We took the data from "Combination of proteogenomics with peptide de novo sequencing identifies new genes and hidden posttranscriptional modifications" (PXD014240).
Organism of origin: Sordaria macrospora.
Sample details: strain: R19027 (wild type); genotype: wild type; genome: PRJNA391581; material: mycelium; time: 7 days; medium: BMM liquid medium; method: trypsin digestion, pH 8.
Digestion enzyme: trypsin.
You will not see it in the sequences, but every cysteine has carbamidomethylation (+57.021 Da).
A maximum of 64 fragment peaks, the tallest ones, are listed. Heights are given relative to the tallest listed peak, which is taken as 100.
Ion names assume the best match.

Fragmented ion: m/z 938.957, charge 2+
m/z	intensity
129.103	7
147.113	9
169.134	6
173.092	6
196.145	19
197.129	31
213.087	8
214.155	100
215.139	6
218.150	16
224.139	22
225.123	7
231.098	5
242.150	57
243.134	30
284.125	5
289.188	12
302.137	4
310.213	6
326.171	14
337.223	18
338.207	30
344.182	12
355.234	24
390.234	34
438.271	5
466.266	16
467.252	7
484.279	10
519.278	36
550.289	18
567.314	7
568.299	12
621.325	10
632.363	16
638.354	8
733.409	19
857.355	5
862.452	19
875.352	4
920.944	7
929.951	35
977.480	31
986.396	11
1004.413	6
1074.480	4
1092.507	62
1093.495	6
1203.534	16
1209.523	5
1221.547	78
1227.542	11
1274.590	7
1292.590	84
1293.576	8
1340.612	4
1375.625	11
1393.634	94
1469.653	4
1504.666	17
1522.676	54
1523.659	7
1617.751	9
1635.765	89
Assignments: y1-H2O 129.103 | y1 147.113 | int TA 173.092 | int TI-H2O 197.129 | int ET-H2O 213.087 | a2 214.155 | int TI 215.139 | y2 218.150 | b2-H2O 224.139 | b2-NH3 225.123 | int ET 231.098 | b2 242.150 | int LE 243.134 | int ETA-H2O 284.125 | y3 289.188 | int ETA 302.137 | int LET-H2O 326.171 | b3-H2O 337.223 | b3-NH3 338.207 | int LET 344.182 | b3 355.234 | y4 390.234 | b4-H2O 466.266 | b4-NH3 467.252 | b4 484.279 | y5 519.278 | b5-H2O 567.314 | b5-NH3 568.299 | y6 632.363 | b6-H2O 638.354 | y7 733.409 | y8 862.452 | parent-H2O^2 929.951 | y9 977.480 | y10 1092.507 | y11-H2O 1203.534 | y11 1221.547 | b11-H2O 1227.542 | y12 1292.590 | b12-H2O 1340.612 | y13-H2O 1375.625 | y13 1393.634 | b13-H2O 1469.653 | y14-H2O 1504.666 | y14 1522.676 | y15-H2O 1617.751 | y15 1635.765
Potential peptides:
1) QILETAEDDETIETAAK | almost certain
Modifications: none
Matched intensity: 90%
Bond coverage: 15 of 16
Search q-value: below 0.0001
Taxon: Sordaria macrospora
Order taken from the database: Q1-I2